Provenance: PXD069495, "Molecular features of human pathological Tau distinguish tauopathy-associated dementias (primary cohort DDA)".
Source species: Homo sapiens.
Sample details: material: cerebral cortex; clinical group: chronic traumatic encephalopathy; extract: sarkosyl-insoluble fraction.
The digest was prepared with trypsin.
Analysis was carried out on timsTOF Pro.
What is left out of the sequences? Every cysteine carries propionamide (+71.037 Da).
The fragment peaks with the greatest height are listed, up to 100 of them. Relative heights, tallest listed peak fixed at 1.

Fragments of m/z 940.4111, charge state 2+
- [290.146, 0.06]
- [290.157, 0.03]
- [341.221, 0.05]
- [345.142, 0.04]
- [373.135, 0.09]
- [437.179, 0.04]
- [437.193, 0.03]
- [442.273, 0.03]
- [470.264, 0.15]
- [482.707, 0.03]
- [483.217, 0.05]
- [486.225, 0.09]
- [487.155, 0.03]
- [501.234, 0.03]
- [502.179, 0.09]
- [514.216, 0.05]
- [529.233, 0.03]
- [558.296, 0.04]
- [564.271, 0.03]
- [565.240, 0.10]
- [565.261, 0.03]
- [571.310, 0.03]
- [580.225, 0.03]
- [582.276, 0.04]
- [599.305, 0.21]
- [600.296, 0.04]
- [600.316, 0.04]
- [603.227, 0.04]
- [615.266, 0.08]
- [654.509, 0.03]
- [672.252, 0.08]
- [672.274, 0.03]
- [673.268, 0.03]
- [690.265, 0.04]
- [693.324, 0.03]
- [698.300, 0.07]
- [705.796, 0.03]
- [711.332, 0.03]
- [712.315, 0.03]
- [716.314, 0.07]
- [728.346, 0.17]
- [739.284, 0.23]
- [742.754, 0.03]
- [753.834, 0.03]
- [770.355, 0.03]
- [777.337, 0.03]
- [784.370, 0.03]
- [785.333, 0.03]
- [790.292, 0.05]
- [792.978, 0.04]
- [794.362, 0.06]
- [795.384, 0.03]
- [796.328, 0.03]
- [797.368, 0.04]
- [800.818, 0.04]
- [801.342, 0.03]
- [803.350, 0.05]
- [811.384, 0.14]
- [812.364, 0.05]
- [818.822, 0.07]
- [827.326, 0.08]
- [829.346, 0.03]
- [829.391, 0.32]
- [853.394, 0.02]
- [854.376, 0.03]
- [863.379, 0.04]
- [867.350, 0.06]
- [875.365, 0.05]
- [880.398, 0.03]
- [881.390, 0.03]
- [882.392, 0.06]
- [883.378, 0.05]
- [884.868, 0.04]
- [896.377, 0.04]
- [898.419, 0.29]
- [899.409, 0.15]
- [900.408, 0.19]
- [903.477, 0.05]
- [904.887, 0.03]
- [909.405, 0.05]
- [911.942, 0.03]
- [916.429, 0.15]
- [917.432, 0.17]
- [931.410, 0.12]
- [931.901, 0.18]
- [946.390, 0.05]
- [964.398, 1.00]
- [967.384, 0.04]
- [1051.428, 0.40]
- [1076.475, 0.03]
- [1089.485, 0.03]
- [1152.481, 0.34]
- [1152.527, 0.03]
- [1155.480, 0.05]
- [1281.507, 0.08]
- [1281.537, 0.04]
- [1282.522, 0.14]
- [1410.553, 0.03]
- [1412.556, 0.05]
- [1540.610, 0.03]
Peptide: ILNEEETSPQCQM(+15.99)DR, 99%
Modified residues: oxidation on M13
Calculated monoisotopic mass: 1878.8088 Da
Mass error: -0.6 ppm
Share of listed intensity explained: 65%
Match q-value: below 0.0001
Protein: NCK-interacting protein with SH3 domain (NCKIPSD, Q9NZQ3)
Residues: 690-704
Organism: Homo sapiens
Observed mass: 1878.808 Da
Order not shown by the fragments: D14-R15
Fragment annotation:
y2 290.146
b3 341.221
internal NEE 373.135
y3 437.179
b4 470.264
y7 2+ 482.707
internal NEEE 502.179
y4 565.240
a5 571.310
b5-NH3 582.276
b5 599.305
y11 2+ 705.796
b6-NH3 711.332
b6 728.346
y5 739.284
y6-CH4SO 803.350
b7-H2O 811.384
b7-NH3 812.364
y13-NH3 2+ 818.822
y13 2+ 827.326
b7 829.391
y6 867.350
y14-NH3 2+ 875.365
b8-H2O 898.419
b8-NH3 899.409
b8 916.429
b8 isotope 917.432
precursor-H2O 2+ 931.410
precursor-NH3 2+ 931.901
y7-H2O 946.390
y7 964.398
y8 1051.428
y9 1152.481
y10 1281.507
y11 1410.553